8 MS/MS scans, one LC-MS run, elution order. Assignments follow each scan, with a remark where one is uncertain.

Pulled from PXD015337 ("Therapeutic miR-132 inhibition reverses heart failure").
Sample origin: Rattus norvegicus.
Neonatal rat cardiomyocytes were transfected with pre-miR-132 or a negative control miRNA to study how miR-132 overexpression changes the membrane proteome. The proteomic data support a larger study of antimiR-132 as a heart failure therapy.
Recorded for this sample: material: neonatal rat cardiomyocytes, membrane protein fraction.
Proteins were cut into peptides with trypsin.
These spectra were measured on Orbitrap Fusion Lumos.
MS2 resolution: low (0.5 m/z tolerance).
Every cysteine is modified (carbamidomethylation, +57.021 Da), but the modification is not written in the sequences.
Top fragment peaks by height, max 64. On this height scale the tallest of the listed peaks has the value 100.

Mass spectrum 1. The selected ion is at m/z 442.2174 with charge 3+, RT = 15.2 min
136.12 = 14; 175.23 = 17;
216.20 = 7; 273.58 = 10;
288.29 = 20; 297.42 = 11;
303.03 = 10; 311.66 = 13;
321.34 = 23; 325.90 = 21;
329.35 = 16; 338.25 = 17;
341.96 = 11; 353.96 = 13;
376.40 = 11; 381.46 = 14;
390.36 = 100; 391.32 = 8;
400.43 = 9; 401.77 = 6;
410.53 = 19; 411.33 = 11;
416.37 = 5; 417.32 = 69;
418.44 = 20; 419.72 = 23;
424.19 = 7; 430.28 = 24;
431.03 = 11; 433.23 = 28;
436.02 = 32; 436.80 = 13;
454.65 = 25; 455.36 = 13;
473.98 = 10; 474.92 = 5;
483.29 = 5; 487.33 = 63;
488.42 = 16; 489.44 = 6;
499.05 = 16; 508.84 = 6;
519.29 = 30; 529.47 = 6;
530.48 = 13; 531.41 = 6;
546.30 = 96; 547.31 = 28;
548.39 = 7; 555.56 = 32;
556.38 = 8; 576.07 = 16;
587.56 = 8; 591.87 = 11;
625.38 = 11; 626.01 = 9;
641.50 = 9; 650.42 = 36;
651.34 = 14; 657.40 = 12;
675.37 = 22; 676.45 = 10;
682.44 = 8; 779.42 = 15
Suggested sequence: KAASEYEEEIR [0.99]
Modifications: none | From protein: Sarcolemmal membrane-associated protein (Slmap, P0C219)
Annotated peaks: [(390.36, "b7++"), (546.30, "y4"), (417.32, "y3"), (487.33, "b5"), (650.42, "b6"), (547.31, "y4 13C"), (419.72, "y6++"), (675.37, "y5"), (325.90, "b6++"), (418.44, "y3 13C"), (288.29, "y2"), (175.23, "y1"), (338.25, "y5++"), (488.42, "b5 13C"), (576.07, "b10++"), (779.42, "b7"), (136.12, "Y immonium"), (651.34, "b6 13C"), (676.45, "y5 13C")]

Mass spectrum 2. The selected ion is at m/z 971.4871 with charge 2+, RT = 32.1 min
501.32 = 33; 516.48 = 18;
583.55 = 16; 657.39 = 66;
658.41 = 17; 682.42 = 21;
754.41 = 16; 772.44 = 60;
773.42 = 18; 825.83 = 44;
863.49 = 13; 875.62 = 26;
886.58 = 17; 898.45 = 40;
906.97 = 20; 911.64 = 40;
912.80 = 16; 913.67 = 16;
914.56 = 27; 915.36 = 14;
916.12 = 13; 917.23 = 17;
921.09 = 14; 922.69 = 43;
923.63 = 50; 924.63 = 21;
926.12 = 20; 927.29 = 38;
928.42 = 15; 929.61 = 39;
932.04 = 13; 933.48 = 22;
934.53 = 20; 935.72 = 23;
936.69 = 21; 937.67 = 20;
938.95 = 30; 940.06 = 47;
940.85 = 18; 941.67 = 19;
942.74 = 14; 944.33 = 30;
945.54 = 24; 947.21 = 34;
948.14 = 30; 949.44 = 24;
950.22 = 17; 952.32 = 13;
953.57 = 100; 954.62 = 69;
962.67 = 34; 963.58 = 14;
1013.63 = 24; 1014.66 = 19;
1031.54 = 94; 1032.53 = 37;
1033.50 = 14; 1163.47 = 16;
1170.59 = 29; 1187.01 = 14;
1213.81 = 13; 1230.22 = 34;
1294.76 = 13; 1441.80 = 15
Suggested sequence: VLQELVNDGSDDRPAGTR [0.90]
Modifications: none | From protein: PDZ and LIM domain protein 3 (Pdlim3, Q66HS7)
Annotated peaks: [(1031.54, "y10"), (657.39, "y6"), (772.44, "y7"), (911.64, "b8"), (1032.53, "y10 13C"), (962.67, "p-H2O++"), (501.32, "y5"), (1170.59, "b11"), (682.42, "b6"), (773.42, "y7 13C"), (516.48, "y10++"), (658.41, "y6 13C"), (754.41, "y7-H2O"), (912.80, "b8 13C"), (1441.80, "b13")]

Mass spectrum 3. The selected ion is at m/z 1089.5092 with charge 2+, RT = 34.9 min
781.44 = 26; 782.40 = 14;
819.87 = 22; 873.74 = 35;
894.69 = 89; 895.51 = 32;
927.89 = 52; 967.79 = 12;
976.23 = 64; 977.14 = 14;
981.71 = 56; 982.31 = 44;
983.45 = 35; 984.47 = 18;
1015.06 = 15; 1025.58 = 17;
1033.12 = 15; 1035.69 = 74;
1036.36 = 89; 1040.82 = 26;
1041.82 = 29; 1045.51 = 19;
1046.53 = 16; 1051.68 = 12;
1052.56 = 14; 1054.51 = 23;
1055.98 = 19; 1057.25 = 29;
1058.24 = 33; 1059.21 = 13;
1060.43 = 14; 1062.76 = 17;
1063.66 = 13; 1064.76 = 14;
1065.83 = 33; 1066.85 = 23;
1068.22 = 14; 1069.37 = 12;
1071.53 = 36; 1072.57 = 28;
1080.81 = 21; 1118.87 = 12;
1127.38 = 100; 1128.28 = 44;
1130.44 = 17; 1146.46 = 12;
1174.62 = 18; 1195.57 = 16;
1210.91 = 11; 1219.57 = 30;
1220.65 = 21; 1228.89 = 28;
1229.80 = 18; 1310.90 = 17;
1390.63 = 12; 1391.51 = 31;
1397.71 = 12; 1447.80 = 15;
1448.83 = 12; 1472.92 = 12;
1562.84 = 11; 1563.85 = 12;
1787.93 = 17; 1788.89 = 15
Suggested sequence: NIYPKDEVHVSDEFSENR [0.90]
Modifications: none | From protein: Reticulon-4 (Rtn4, Q9JK11)
Annotated peaks: [(894.69, "y15++"), (976.23, "y16++"), (1219.57, "y10"), (781.44, "y6"), (1220.65, "y10 13C"), (1080.81, "p-H2O++"), (1787.93, "y15"), (1195.57, "b10"), (1788.89, "y15 13C"), (1447.80, "y12"), (782.40, "y6 13C"), (1563.85, "y13 13C"), (1397.71, "b12"), (1448.83, "y12 13C"), (1562.84, "y13")]

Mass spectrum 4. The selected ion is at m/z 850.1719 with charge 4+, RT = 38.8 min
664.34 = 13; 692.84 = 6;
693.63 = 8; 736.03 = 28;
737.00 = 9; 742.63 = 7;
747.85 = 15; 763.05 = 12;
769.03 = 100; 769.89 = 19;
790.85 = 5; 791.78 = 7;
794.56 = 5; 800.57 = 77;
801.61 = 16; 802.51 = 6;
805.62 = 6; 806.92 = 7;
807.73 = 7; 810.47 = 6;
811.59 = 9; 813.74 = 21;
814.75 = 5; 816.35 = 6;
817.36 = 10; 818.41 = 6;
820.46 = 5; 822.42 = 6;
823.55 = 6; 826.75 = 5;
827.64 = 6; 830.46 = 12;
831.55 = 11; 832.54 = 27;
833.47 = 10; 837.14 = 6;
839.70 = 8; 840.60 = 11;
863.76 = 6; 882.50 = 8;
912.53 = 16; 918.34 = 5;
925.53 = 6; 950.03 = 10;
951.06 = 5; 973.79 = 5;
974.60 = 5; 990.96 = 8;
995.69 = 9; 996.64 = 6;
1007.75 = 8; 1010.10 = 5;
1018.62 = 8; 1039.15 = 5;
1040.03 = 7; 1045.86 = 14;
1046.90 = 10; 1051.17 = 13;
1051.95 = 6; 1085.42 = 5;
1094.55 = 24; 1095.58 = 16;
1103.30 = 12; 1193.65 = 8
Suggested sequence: GGAEVHIFAPDVPQMHVIDHTKGEPSEKESR [0.90]
Modifications: none
Annotated peaks: [(769.03, "y20+++"), (736.03, "y19+++"), (832.54, "y7"), (1094.55, "b11"), (1095.58, "b11 13C"), (664.34, "b7"), (1103.30, "y19++"), (950.03, "b18++ or y25+++"), (833.47, "y7 13C"), (995.69, "y26+++"), (811.59, "b8"), (1193.65, "b12"), (1018.62, "y9"), (1007.75, "b19++"), (882.50, "b9")]

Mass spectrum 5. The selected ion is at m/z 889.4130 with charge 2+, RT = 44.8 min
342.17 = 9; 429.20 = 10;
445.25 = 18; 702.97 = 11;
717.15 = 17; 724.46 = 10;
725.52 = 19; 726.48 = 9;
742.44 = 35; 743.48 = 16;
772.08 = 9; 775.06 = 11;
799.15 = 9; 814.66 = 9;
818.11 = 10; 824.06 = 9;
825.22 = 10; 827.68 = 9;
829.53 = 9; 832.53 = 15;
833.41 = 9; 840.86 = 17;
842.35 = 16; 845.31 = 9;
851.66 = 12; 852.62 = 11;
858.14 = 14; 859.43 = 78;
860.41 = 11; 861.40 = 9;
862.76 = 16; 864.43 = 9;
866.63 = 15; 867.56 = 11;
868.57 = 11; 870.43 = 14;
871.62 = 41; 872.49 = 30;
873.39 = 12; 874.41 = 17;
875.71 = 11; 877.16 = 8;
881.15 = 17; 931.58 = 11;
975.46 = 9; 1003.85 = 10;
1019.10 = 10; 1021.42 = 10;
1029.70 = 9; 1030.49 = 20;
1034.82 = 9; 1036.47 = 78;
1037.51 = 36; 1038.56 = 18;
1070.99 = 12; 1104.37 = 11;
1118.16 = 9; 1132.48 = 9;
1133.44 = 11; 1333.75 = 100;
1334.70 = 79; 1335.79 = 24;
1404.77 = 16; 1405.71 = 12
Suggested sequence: MNQAPTVGFEEDVGQR [0.90]
Modifications: none | From protein: ST6 N-acetylgalactosaminide alpha-2,6-sialyltransferase 4 (St6galnac4, A0A8J8XJY2)
Annotated peaks: [(1333.75, "y12"), (1334.70, "y12 13C"), (1036.47, "y9"), (1037.51, "y9 13C"), (742.44, "b7"), (445.25, "b4"), (1404.77, "y13"), (743.48, "b7 13C"), (832.53, "y7"), (1405.71, "y13 13C"), (702.97, "y13++"), (724.46, "b7-H2O"), (824.06, "y15++"), (833.41, "y7 13C"), (342.17, "y3-H2O")]

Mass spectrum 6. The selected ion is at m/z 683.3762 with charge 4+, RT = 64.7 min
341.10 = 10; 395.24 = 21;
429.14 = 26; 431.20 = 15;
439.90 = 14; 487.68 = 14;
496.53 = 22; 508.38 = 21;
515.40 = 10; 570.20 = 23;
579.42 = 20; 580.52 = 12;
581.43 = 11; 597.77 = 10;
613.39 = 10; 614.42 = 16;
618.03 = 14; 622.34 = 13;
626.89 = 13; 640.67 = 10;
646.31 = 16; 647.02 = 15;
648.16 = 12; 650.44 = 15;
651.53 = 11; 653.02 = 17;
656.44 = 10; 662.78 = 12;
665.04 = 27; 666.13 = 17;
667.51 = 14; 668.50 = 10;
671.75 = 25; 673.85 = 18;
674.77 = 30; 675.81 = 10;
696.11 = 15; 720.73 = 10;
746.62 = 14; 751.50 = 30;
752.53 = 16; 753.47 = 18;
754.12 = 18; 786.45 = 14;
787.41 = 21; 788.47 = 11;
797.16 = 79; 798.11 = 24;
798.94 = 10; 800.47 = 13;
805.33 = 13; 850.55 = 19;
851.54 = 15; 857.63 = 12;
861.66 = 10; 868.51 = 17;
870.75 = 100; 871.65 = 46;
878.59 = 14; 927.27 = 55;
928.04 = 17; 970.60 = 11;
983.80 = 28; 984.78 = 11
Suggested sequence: KLKPNPSLLFSDVYQEMPAQLRR [0.99]
Modifications: none | From protein: 2-oxoisovalerate dehydrogenase subunit alpha, mitochondrial (Bckdha, P11960)
Annotated peaks: [(870.75, "y14++"), (797.16, "y13++"), (927.27, "y15++"), (983.80, "y16++"), (753.47, "y12++"), (696.11, "y11++"), (439.90, "b8++"), (878.59, "b8"), (613.39, "b11++"), (720.73, "b13++ or b19+++")]

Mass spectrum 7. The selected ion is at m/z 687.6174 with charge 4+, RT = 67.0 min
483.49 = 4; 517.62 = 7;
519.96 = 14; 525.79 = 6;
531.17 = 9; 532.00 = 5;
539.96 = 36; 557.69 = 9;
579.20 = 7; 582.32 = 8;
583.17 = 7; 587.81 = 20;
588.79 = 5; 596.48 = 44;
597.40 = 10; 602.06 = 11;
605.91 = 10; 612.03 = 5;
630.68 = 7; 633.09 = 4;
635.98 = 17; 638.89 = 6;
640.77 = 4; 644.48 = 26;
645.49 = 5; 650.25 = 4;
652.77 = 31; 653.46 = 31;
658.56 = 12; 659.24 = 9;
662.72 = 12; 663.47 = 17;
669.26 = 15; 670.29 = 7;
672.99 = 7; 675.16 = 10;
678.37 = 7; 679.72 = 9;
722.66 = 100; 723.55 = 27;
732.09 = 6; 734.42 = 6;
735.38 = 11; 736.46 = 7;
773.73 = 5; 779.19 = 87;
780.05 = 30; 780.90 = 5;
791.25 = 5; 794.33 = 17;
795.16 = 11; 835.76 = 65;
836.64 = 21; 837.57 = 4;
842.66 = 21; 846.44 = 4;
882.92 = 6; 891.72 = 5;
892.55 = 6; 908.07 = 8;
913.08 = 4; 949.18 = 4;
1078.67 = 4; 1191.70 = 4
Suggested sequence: LYSTWIGGSILASLDTFKKM[+15.9949]WVSK [0.60] or none of these [0.40]
Annotated peaks: [(779.19, "y13++"), (835.76, "y14++"), (596.48, "b11++"), (539.96, "b10++"), (794.33, "y6"), (519.96, "y13+++"), (795.16, "y6 13C"), (675.16, "b13++"), (557.69, "y14+++"), (732.09, "b14++"), (1191.70, "b11"), (1078.67, "b10")]

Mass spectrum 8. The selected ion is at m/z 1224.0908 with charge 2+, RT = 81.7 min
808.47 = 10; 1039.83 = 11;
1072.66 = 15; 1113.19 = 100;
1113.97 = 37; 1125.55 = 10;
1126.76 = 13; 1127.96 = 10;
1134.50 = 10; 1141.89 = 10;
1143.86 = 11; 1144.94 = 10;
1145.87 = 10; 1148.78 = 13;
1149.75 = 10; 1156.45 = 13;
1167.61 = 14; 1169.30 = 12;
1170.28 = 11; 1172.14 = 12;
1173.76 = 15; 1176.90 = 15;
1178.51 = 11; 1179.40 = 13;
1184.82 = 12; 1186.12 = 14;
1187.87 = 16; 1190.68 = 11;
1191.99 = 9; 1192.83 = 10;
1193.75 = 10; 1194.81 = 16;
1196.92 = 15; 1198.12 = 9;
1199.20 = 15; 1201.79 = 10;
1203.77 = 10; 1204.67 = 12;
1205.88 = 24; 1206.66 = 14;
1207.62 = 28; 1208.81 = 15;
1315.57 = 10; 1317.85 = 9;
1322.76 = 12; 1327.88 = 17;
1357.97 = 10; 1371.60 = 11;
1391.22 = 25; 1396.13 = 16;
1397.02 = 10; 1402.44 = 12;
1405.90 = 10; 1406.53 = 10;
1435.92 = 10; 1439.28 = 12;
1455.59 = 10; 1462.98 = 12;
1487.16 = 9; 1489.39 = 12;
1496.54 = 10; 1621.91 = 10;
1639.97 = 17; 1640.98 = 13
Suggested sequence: LHDVNNDGFLDEQELEALFTK [0.90]
Modifications: none | From protein: Nucleobindin-2 (Nucb2, Q9JI85)
Annotated peaks: [(1207.62, "y10"), (1639.97, "y14"), (1208.81, "y10 13C"), (1640.98, "y14 13C"), (1322.76, "y11"), (1125.55, "b10"), (808.47, "b7"), (1435.92, "y12")]